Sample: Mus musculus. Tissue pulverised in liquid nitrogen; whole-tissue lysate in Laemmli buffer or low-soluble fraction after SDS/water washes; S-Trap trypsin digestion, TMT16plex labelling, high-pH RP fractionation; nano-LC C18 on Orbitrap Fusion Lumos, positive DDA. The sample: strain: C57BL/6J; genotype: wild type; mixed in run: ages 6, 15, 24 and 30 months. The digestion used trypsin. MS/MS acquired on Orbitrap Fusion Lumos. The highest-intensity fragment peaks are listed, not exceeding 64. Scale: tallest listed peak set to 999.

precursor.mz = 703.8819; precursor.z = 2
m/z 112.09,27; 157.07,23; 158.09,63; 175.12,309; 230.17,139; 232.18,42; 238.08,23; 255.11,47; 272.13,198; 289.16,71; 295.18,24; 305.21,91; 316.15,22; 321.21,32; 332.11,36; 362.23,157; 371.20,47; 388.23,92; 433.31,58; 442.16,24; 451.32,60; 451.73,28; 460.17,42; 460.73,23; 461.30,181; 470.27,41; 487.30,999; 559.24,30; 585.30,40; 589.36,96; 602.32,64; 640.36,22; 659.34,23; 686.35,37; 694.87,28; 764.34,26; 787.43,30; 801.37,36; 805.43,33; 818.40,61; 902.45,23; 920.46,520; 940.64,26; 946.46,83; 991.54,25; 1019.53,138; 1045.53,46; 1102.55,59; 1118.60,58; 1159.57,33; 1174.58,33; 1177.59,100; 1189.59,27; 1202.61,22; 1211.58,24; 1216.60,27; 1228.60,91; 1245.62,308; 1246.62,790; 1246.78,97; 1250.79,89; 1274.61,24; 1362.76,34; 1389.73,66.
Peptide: [TMTpro]-GVQDTDVVNR, probability 99%
Theoretical neutral mass: 1405.7486 Da | Precursor mass error: +0.5 ppm | Bond coverage: 8 of 9 | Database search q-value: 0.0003 | Neutral mass: 1405.749 Da
Fragment ions:
m/z 112.09,27 [immonium R-NH3]; 157.07,23 [unassigned]; 158.09,63 [y1-NH3]; 175.12,309 [y1]; 230.17,139 [unassigned]; 232.18,42 [unassigned]; 238.08,23 [unassigned]; 255.11,47 [unassigned]; 272.13,198 [y2-NH3]; 289.16,71 [y2]; 295.18,24 [unassigned]; 305.21,91 [cleaved tag]; 316.15,22 [TDV internal]; 321.21,32 [unassigned]; 332.11,36 [DTD internal]; 362.23,157 [b1]; 371.20,47 [y3-NH3]; 388.23,92 [y3]; 433.31,58 [a2]; 442.16,24 [unassigned]; 451.32,60 [unassigned]; 451.73,28 [unassigned]; 460.17,42 [QDTD internal]; 460.73,23 [unassigned]; 461.30,181 [b2]; 470.27,41 [y4-NH3]; 487.30,999 [y4]; 559.24,30 [unassigned]; 585.30,40 [y5-NH3]; 589.36,96 [b3]; 602.32,64 [y5]; 640.36,22 [unassigned]; 659.34,23 [unassigned]; 686.35,37 [y6-NH3]; 694.87,28 [prec-H2O^2+]; 764.34,26 [unassigned]; 787.43,30 [b5-H2O]; 801.37,36 [y7-NH3]; 805.43,33 [b5]; 818.40,61 [y7]; 902.45,23 [b6-H2O]; 920.46,520 [b6]; 940.64,26 [unassigned]; 946.46,83 [y8]; 991.54,25 [a7]; 1019.53,138 [b7]; 1045.53,46 [y9]; 1102.55,59 [unassigned]; 1118.60,58 [b8]; 1159.57,33 [unassigned]; 1174.58,33 [unassigned]; 1177.59,100 [unassigned]; 1189.59,27 [unassigned]; 1202.61,22 [unassigned]; 1211.58,24 [unassigned]; 1216.60,27 [unassigned]; 1228.60,91 [unassigned]; 1245.62,308 [unassigned]; 1246.62,790 [unassigned]; 1246.78,97 [unassigned]; 1250.79,89 [unassigned]; 1274.61,24 [unassigned]; 1362.76,34 [unassigned]; 1389.73,66 [unassigned].